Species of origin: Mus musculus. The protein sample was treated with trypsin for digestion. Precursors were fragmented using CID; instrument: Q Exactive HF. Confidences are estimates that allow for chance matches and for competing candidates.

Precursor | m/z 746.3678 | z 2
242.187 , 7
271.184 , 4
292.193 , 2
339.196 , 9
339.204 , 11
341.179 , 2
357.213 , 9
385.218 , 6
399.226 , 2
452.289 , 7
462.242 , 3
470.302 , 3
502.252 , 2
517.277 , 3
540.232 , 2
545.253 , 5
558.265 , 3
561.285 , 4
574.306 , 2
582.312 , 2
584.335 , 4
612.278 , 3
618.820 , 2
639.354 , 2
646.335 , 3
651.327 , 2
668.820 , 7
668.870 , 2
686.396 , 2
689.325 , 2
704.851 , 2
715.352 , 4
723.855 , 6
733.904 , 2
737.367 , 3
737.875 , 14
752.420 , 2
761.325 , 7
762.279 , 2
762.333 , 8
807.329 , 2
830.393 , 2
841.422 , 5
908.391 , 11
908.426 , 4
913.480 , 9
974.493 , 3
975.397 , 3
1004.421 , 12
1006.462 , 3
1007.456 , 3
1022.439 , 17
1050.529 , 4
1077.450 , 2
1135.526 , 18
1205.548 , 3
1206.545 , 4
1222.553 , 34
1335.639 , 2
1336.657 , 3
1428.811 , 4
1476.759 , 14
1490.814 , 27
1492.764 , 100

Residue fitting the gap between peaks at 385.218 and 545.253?
Measured gap 160.035 versus residue mass 160.031: a match to cysteine (C) with carbamidomethylation.

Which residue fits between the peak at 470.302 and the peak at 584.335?
The residue matching the gap of 114.033 is asparagine (N), residue mass 114.043.

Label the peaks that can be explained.
385.22 = y3 +HTK, 545.25 = y4 +C(cam), 761.33 = y6 +SE, 908.39 = y7 +F, 1022.44 = y8 +N, 1135.53 = y9 +L, 1222.55 = y10 +S, 1335.64 = y11 +L, 357.21 = b3 +(cam)-VLS, 470.30 = b4 +L, 584.34 = b5 +N, 1004.42 = y8-18, 1205.55 = y10-17, 339.20 = b3-18, 452.29 = b4-18, 242.19 = a2, 737.37 = prec-18(2+)

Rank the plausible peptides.
(cam)-VLSLNFSEC(cam)HTK
Posterior probability: 90%